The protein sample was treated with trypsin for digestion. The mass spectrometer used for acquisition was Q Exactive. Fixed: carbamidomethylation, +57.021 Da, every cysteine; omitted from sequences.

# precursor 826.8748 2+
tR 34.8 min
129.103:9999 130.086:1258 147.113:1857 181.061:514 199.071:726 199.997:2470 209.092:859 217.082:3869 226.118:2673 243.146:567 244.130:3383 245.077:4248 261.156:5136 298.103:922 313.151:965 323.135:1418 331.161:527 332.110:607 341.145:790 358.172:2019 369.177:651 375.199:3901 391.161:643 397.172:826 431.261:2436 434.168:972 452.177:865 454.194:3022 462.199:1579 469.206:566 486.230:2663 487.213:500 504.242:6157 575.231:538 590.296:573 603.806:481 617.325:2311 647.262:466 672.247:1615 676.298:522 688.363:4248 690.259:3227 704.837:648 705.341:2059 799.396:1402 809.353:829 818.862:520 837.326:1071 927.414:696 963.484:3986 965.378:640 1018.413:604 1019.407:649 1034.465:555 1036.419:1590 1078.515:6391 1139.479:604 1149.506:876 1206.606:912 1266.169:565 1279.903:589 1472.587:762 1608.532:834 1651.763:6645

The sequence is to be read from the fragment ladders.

The 2+ precursor at m/z 826.8748 corresponds to a neutral mass of 1651.735 Da.

y ladder as read from the C-terminus, with water plus a proton (19.018) as the base:
y1 147.113: +128.095 = K
y2 261.156: +114.043 = N
y3 375.199: +114.043 = N
y4 504.242: +129.043 = E
y5 617.325: +113.083 = L/I
y6 688.363: +71.038 = A
y8 963.484: +275.121 = maybe F + Q, or K + M(+15.99); order not shown
y9 1078.515: +115.031 = D
y10 1206.606: +128.091 = K
Going from the last y ion to the whole peptide (MH+): 446.14 = a gap, left open

Start at 1.007 (a proton) and follow the b series from the N-terminus:
b2 245.077: +244.070 = maybe D + E, or M(+15.99) + P; order not shown
b3 332.110: +87.033 = S
b5 575.231: +243.121 = maybe D + K, or R + S; order not shown
b6 690.259: +115.028 = D
b7 837.326: +147.067 = F
b8 965.378: +128.052 = Q
b9 1036.419: +71.041 = A
b10 1149.506: +113.087 = L/I

Across the two ladders, b 332.110 to the complement of y 1206.606: 115.03 = D

So far the sequence reads <244.070>SDKDFQALENNK, with masses in place of the unread parts. Mass does not tell L from I, so L stands for either.

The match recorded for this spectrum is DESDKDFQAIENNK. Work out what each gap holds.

- DE: calculated 244.070, observed 244.070
Calculated mass 1651.733 Da; observed 1651.735 Da.

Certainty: very strong
Labelled peaks:
- y1-H2O, 129.103
- y1-NH3, 130.086
- y1, 147.113
- a2, 217.082
- y2-H2O, 243.146
- y2-NH3, 244.130
- b2, 245.077
- y2, 261.156
- internal-SDK-H2O, 313.151
- internal-SDK, 331.161
- b3, 332.110
- y3-NH3, 358.172
- y3, 375.199
- internal-DFQ, 391.161
- internal-DFQA, 462.199
- y4-H2O, 486.230
- y4-NH3, 487.213
- y4, 504.242
- b5, 575.231
- y10++, 603.806
- y5, 617.325
- b6-H2O, 672.247
- y6, 688.363
- b6, 690.259
- y12++, 704.837
- y7-NH3, 799.396
- b7, 837.326
- y8, 963.484
- b8, 965.378
- b9-H2O, 1018.413
- b9, 1036.419
- y9, 1078.515
- b10, 1149.506
- y10, 1206.606